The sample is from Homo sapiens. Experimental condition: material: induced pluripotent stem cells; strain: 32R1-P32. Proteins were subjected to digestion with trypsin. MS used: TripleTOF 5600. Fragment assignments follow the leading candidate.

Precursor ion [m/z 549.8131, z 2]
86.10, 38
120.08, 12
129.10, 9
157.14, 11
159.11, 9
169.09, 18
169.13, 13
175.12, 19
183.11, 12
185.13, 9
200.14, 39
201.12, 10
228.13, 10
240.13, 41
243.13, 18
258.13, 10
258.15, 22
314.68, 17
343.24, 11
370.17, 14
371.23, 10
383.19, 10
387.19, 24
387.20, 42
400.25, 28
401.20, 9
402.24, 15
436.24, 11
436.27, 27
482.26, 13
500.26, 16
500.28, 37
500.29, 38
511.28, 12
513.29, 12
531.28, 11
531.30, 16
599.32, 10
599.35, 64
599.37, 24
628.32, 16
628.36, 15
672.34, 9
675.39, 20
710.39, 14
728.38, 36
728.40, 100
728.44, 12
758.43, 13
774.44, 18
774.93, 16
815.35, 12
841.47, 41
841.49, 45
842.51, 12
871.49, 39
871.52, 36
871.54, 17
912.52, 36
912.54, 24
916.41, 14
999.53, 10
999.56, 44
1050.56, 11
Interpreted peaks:
* 86.10 = imm L/I
* 169.09 = b2-H2O
* 175.12 = y1
* 240.13 = b3-H2O
* 258.15 = b3
* 370.17 = y3-NH3
* 371.23 = b4
* 387.20 = y3
* 482.26 = b5-H2O
* 500.28 = b5
* 500.29 = y4
* 599.35 = b6
* 710.39 = y6-H2O
* 728.40 = y6
* 841.47 = y7
* 912.52 = y8
* 999.56 = y9
Possible sequences:
#1 VSALEVLPDR, probability 99%
PTMs: none; Theoretical neutral mass: 1097.6081 Da; Precursor mass error: +3.2 ppm; Bond coverage: 8 of 9; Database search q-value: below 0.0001; Protein match: Spindlin-1 (SPIN1, Q9Y657); Species: Homo sapiens